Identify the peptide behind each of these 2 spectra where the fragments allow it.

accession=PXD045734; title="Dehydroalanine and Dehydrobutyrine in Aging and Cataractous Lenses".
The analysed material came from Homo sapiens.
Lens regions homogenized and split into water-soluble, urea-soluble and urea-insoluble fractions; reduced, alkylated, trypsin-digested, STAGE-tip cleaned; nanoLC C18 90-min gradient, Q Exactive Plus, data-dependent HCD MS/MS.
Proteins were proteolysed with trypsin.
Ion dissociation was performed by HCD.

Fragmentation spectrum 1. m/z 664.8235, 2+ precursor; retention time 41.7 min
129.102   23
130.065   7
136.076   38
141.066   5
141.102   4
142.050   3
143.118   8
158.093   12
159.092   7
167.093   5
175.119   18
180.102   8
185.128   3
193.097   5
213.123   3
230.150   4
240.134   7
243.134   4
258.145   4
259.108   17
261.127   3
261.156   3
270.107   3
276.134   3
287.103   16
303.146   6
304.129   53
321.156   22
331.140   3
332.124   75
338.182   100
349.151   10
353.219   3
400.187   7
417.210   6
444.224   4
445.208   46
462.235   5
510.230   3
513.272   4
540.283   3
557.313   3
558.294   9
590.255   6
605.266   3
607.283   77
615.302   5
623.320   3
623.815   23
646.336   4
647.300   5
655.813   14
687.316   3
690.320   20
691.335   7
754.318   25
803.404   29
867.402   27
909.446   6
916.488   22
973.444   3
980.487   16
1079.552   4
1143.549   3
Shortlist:
* (+57.02)-QYLLM(+15.99)PGDYR (prob. 0.30)
Peak labels: immonium Y 136.076; a1 158.093; y1 175.119; LM(+15.99) internal 261.127; PGD internal 270.107; a2 321.156; b2-H2O 331.140; b2-NH3 332.124; y2 338.182; b2 349.151; b3-H2O 444.224; b3-NH3 445.208; b3 462.235; y4 510.230; b4-H2O 557.313; b4-NH3 558.294; y5-NH3 590.255; y5 607.283; prec-H2O 2+ 655.813; y6-CH4SO 690.320; y6 754.318; y7-CH4SO 803.404; y7 867.402; y8-CH4SO 916.488; b8-H2O 973.444; y8 980.487; y9-CH4SO 1079.552; y9 1143.549

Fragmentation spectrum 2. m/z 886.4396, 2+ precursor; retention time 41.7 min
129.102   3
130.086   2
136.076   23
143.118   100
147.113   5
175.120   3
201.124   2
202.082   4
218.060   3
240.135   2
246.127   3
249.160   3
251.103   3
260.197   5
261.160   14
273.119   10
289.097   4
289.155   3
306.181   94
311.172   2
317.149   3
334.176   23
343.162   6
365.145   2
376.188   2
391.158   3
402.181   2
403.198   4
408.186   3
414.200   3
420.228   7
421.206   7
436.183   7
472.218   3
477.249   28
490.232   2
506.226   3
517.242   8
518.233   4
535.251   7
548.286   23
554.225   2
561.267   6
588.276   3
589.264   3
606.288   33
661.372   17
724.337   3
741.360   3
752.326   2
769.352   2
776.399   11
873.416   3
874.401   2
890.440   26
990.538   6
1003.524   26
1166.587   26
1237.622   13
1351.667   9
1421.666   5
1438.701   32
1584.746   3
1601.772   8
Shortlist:
* (+57.02)-LYSNAYLNDLAGC(+57.02)IK (prob. 0.40)
Peak labels: y1-H2O 129.102; y1-NH3 130.086; immonium Y 136.076; a1 143.118; y1 147.113; SN internal 202.082; GC(+57.02) internal 218.060; YS internal 251.103; y2 260.197; SNA internal 273.119; AGC(+57.02) internal 289.097; a2 306.181; b2 334.176; LND internal 343.162; YSN internal 365.145; LAGC(+57.02) internal 402.181; b3-H2O 403.198; NDLA internal 414.200; y3 420.228; b3 421.206; YSNA internal 436.183; y4 477.249; YLND internal 506.226; b4-H2O 517.242; b4 535.251; y5 548.286; b5-H2O 588.276; b5-NH3 589.264; b5 606.288; y6 661.372; a6 741.360; b6-NH3 752.326; b6 769.352; y7 776.399; y8-NH3 873.416; y8 890.440; y9 1003.524; y10 1166.587; y11 1237.622; y12 1351.667; y13-NH3 1421.666; y13 1438.701; y14-NH3 1584.746; y14 1601.772